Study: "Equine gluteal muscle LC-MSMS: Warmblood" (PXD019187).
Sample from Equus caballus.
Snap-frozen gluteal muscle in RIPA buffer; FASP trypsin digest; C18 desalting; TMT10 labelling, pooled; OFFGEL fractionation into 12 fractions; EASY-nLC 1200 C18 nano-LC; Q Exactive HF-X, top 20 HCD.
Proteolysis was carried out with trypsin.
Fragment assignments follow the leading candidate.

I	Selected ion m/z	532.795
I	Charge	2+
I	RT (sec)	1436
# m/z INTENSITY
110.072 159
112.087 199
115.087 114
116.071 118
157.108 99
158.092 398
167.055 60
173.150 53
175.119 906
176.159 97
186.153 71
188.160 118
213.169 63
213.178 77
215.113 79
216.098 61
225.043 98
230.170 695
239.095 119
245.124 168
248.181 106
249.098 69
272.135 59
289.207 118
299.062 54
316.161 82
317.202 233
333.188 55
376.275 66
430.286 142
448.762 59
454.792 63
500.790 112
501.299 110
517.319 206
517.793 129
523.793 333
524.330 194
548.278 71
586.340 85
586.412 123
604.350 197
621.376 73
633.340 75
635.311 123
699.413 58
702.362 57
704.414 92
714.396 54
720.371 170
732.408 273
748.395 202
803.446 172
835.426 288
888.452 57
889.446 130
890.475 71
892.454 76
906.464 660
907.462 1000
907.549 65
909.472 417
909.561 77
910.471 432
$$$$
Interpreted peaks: 175.119 is y1 +R; 333.188 is y3 +AS; 548.278 is y5 +SQ; 635.311 is y6 +S; 748.395 is y7 +L; 317.202 is b1 +[+229.1629]-S; 430.286 is b2 +L; 517.319 is b3 +S; 604.350 is b4 +S; 732.408 is b5 +Q; 803.446 is b6 +A; 890.475 is b7 +S; 157.108 is y1-H2O; 158.092 is y1-NH3; 245.124 is y2-NH3; 316.161 is y3-NH3; 586.340 is b4-H2O; 714.396 is b5-H2O; 289.207 is a1; 704.414 is a5; 523.793 is p-H2O++; 112.087 is imm(R-NH3); 230.170 is whole tag
Candidates, best first:
- [+229.1629]-SLSSQASR | 99%
Modified residues: a TMT 6/10/11-plex tag on the N-terminus | Monoisotopic mass: 1063.5825 Da | Bond coverage: 7 of 7 | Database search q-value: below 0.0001 | Protein match: protein-ribulosamine 3-kinase (FN3KRP, F6UZE0) | Order not fixed by the main ion series: none